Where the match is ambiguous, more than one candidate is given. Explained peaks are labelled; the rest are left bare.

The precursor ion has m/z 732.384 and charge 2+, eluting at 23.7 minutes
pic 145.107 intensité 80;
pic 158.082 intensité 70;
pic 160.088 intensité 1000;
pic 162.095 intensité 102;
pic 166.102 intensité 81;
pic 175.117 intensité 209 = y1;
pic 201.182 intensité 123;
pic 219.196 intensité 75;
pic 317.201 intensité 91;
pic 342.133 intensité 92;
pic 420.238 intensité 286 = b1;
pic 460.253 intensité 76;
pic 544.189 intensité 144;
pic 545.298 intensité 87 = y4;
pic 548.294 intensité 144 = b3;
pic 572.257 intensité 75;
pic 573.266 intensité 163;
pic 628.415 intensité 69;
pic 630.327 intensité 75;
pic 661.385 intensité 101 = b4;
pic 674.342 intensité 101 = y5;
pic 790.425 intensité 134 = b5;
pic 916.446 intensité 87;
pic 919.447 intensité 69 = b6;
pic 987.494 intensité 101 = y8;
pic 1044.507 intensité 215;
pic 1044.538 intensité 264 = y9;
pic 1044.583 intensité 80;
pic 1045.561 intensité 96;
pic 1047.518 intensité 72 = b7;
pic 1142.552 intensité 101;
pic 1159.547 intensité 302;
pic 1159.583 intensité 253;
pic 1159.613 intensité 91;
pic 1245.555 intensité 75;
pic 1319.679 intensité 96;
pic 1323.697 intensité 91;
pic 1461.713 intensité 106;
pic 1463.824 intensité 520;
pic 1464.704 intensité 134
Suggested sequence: [iTRAQ8plex]-DGALEEQIER 99%
Mods: an iTRAQ 8-plex tag on the N-terminus
Measured neutral mass: 1462.753 Da
Residues whose order the peaks leave open: I8-E9

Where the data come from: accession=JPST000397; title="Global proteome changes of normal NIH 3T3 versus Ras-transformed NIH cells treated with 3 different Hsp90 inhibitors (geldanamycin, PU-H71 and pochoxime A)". Sample origin: Mus musculus. Recorded for this sample: material: cultured fibroblast cells; time: 24 h treatment; medium: DMEM with 10% fetal bovine serum; mixed in run: normal NIH-3T3 and Ras-transformed NIH-3T3 cells treated with vehicle (DMSO), geldanamycin, PU-H71 or pochoxime A. Digestion protease: trypsin. Mass spectrometer: TripleTOF 5600.